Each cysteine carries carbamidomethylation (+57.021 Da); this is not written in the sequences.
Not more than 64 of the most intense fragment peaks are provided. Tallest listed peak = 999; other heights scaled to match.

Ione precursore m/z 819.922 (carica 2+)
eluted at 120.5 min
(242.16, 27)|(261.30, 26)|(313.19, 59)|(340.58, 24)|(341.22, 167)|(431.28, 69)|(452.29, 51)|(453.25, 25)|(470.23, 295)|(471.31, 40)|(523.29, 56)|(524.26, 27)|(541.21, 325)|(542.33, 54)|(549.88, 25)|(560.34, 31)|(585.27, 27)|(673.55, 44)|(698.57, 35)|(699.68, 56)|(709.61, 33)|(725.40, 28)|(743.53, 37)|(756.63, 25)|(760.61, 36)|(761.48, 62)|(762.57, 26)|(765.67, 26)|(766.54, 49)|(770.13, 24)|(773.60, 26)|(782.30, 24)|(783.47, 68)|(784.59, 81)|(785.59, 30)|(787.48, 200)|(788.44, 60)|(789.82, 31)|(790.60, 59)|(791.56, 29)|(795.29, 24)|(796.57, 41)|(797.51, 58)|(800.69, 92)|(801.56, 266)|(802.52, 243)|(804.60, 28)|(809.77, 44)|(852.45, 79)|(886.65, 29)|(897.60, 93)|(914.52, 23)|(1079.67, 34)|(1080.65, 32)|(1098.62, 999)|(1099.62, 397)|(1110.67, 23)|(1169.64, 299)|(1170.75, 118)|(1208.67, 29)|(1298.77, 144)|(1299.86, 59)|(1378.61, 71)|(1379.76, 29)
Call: (+27.99)-VNVEAPDVNLEGLGGK
ID confidence: fair, 75%
Could also be: none
Precursor neutral mass: 1637.829 Da
Identified fragments:
242.16 → b2
261.30 → y3
313.19 → a3
341.22 → b3
431.28 → y5
452.29 → b4-H2O
470.23 → b4
471.31 → b4 isotope
523.29 → b5-H2O
541.21 → b5
549.88 → y11 2+
560.34 → y6
673.55 → y7
725.40 → a7
787.48 → y8
788.44 → y8 isotope
852.45 → b8
886.65 → y9
1079.67 → b10
1098.62 → y11
1099.62 → y11 isotope
1169.64 → y12
1170.75 → y12 isotope
1208.67 → b11
1298.77 → y13
1299.86 → y13 isotope
1378.61 → b13

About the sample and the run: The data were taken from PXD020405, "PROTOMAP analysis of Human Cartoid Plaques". The sample comes from Homo sapiens. 100 µg protein extract separated on 10% SDS-PAGE; each lane cut into 22 bands, in-gel trypsin digestion; label-free LC-MS/MS on LTQ or LTQ Orbitrap Velos. Experimental condition: material: carotid atherosclerotic plaque tissue; clinical group: carotid atherosclerosis; method: SDS-PAGE in-gel tryptic digest, label-free LC-MS/MS; fraction: gel band 1. Proteolysis: trypsin. MS2 fragmentation method: CID. Fragment m/z values are accurate only to about 0.5.